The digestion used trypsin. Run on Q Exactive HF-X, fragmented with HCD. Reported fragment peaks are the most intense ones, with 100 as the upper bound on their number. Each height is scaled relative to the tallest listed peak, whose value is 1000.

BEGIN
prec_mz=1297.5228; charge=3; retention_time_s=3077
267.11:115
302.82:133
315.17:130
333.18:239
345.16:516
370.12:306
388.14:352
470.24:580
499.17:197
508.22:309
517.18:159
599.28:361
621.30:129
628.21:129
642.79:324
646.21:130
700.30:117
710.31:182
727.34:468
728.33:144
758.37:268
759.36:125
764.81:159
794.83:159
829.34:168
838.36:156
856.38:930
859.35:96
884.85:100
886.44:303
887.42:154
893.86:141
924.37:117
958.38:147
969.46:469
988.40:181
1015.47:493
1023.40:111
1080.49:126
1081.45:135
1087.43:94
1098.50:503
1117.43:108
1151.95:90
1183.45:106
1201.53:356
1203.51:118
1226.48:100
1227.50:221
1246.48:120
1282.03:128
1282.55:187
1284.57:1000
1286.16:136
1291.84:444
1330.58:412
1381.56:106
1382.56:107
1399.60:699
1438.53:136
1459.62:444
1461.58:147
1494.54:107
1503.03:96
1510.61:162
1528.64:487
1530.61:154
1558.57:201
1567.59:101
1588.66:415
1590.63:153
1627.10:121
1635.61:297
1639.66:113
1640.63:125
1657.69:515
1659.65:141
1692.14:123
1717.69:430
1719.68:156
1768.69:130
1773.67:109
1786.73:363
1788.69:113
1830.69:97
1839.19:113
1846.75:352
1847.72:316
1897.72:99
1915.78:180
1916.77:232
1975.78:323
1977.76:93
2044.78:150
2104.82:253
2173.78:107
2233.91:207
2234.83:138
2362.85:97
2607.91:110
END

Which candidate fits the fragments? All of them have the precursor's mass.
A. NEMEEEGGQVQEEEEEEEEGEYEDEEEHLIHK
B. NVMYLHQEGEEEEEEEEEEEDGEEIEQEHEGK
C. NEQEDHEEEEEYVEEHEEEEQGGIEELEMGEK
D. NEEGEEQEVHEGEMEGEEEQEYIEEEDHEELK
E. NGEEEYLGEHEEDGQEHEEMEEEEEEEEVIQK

B, i.e. NVMYLHQEGEEEEEEEEEEEDGEEIEQEHEGK. How many b and y ions does each candidate match? 0 for A, 48 for B, 1 for C, 0 for D and 0 for E.

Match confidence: high
Ion assignments: 267.11 (int. EH), 315.17 (y3-H2O), 333.18 (y3), 345.16 (b3), 370.12 (int. EEE-H2O), 388.14 (int. EEE), 470.24 (y4), 508.22 (b4), 517.18 (int. EEEE), 599.28 (y5), 621.30 (b5), 642.79 (y11^2), 700.30 (y12^2), 710.31 (y6-NH3), 727.34 (y6), 758.37 (b6), 764.81 (y13^2), 794.83 (b13^2), 829.34 (y14^2), 838.36 (y7-H2O), 856.38 (y7), 859.35 (b14^2), 884.85 (y15-H2O^2), 886.44 (b7), 893.86 (y15^2), 958.38 (y16^2), 969.46 (y8), 988.40 (b16^2), 1015.47 (b8), 1080.49 (y9-H2O), 1087.43 (y18^2), 1098.50 (y9), 1117.43 (b18^2), 1151.95 (y19^2), 1201.53 (b10), 1226.48 (y30^3), 1246.48 (b20^2), 1284.57 (y11), 1291.84 (prec-NH3^3), 1330.58 (b11), 1381.56 (y12-H2O), 1382.56 (y12-NH3), 1399.60 (y12), 1438.53 (y24^2), 1459.62 (b12), 1461.58 (b24^2), 1494.54 (y25-NH3^2), 1510.61 (y13-H2O), 1528.64 (y13), 1558.57 (y26-NH3^2), 1588.66 (b13), 1627.10 (y27-NH3^2), 1635.61 (y27^2), 1639.66 (y14-H2O), 1640.63 (y14-NH3), 1657.69 (y14), 1692.14 (y28^2), 1717.69 (b14), 1768.69 (y15-H2O), 1773.67 (y29^2), 1786.73 (y15), 1830.69 (y30-NH3^2), 1839.19 (y30^2), 1846.75 (b15), 1897.72 (y16-H2O), 1915.78 (y16), 1975.78 (b16), 2044.78 (y17), 2104.82 (b17), 2233.91 (b18)